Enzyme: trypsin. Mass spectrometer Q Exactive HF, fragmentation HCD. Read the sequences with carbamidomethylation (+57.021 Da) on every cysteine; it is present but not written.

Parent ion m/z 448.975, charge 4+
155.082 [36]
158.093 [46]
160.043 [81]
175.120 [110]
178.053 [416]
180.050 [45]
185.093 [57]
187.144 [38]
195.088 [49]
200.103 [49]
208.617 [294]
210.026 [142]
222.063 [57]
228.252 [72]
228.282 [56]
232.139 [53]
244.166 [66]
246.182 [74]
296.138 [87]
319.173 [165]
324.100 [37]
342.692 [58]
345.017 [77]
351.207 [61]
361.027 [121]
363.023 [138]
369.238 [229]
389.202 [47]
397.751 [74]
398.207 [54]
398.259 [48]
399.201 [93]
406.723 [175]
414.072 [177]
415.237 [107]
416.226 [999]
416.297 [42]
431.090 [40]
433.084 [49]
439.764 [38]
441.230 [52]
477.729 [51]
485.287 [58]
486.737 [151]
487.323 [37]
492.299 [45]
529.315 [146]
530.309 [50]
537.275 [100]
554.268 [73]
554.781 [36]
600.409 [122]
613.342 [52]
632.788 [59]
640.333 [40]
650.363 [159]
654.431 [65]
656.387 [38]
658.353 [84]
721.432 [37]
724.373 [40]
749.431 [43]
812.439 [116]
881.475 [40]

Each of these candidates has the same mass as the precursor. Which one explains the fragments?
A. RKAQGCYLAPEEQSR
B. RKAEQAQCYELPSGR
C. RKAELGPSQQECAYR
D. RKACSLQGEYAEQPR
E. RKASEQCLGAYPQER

B, that is, RKAEQAQCYELPSGR.

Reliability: 99%
What each peak is: 158.09 y1-NH3 | 175.12 y1 | 185.09 internal PS | 200.10 y4-NH3++ | 208.62 y4++ | 232.14 y2 | 319.17 y3 | 324.10 internal CY | 342.69 b6++ | 399.20 y4-NH3 | 406.72 b7++ | 416.23 y4 | 477.73 b8-H2O++ | 485.29 b4 | 486.74 b8++ | 529.32 y5 | 613.34 b5 | 632.79 b10++ | 658.35 y6 | 812.44 b7